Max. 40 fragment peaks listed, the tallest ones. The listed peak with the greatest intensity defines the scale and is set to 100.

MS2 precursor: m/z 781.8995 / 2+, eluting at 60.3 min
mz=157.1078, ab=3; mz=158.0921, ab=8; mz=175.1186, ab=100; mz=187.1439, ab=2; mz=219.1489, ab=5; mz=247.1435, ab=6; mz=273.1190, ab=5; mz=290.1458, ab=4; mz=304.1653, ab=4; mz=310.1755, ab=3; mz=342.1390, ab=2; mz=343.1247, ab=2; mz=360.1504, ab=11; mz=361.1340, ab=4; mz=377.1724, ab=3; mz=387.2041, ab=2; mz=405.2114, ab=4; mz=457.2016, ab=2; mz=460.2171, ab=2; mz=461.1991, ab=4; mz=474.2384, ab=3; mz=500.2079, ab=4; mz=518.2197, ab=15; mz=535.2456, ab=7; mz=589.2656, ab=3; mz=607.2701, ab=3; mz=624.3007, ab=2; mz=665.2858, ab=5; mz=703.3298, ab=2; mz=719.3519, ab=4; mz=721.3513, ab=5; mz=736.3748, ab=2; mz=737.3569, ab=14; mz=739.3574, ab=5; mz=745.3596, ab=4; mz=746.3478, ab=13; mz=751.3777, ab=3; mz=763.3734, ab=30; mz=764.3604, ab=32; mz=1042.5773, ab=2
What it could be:
1. [Gln->pyro-Glu]-QQDELAQLHASLAR (confidence 0.50)
2. other (confidence 0.50)
Annotated peaks: 157.1078 = y1-H2O, 158.0921 = y1-NH3, 175.1186 = y1

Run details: The sample originates from Bos taurus. Sample details: material: anterior pituitary; treatment: high plane of nutrition; time: 21 weeks of age. Digestion protease: trypsin. Data were collected with HCD fragmentation on Q Exactive HF.